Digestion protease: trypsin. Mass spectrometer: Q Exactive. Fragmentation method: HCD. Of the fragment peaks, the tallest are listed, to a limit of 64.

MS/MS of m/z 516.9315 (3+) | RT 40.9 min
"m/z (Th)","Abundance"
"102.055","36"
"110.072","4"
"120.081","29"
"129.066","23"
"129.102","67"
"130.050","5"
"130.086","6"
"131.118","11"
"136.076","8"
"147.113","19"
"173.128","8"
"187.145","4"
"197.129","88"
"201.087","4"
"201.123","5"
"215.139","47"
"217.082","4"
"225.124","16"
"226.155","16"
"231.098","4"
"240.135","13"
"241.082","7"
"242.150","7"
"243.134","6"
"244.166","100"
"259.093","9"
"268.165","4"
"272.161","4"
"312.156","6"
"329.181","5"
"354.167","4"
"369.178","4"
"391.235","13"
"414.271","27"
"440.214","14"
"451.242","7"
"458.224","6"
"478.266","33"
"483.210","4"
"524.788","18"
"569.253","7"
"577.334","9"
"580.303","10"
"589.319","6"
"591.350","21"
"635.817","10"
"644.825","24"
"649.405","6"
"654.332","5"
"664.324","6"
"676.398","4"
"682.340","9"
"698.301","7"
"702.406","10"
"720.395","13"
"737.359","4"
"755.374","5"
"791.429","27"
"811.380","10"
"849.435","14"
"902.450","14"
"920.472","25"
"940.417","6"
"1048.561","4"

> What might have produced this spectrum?
1. EIEEKAEELSFPK [0.99]

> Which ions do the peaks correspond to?
a1 102.06; immonium F 120.08; y1-18 129.10; y1-17 130.09; y1 147.11; internal LS-28 173.13; internal AE 201.09; internal LS 201.12; a2 215.14; b2-18 225.12; y2-18 226.16; internal EE-28 231.10; internal EE-18 241.08; b2 243.13; y2 244.17; internal EE 259.09; internal EKA 329.18; b3-18 354.17; y3 391.24; internal EEKA 458.22; y4 478.27; b4-18 483.21; y9^2 524.79; y10-18^2 580.30; y5 591.35; y11-18^2 644.83; b6-18 682.34; y6 720.40; b7-18 811.38; y7 849.44; y8 920.47; y9 1048.56

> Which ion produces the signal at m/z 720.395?
The ion y6 gives the peak at m/z 720.395; it corresponds to the last 6 residues (ELSFPK), charge 1+.

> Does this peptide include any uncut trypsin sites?
1; cleavage was missed after K5.

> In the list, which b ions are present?
b2.